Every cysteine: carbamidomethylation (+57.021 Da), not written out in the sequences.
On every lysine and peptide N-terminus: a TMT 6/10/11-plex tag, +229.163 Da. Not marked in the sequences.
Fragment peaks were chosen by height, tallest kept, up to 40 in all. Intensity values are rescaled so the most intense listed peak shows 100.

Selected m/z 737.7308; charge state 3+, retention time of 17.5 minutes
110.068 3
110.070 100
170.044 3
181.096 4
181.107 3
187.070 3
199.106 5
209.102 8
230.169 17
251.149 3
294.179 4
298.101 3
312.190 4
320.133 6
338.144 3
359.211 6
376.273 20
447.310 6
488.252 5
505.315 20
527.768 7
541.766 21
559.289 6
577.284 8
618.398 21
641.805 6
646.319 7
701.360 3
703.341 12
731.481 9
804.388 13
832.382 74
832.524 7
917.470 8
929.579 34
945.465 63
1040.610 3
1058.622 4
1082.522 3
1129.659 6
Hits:
1. EEASGELHAEPTIIEK (0.99)
Modifications: only the fixed ones
Monoisotopic mass: 2210.1836 Da
Intensity explained: 96%
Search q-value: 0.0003
Observed mass: 2210.171 Da
Order not fixed by the main ion series: none
Fragment matches:
110.068 3 none
110.070 100 imm H
170.044 3 none
181.096 4 internal-PT-18
181.107 3 internal-HA-28
187.070 3 internal-GE
199.106 5 internal-PT
209.102 8 internal-HA
230.169 17 cleaved tag
251.149 3 internal-LH
294.179 4 internal-PTI-18
298.101 3 none
312.190 4 internal-PTI
320.133 6 internal-HAE-18
338.144 3 internal-HAE
359.211 6 b1
376.273 20 y1
447.310 6 none
488.252 5 b2
505.315 20 y2
527.768 7 none
541.766 21 b8^2
559.289 6 b3
577.284 8 b9^2
618.398 21 y3
641.805 6 b10^2
646.319 7 b4
701.360 3 none
703.341 12 b5
731.481 9 y4
804.388 13 a6
832.382 74 b6
832.524 7 y5
917.470 8 a7
929.579 34 y6
945.465 63 b7
1040.610 3 y7-18
1058.622 4 y7
1082.522 3 b8
1129.659 6 y8

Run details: Proteolysis: trypsin. MS2 fragmentation method: HCD.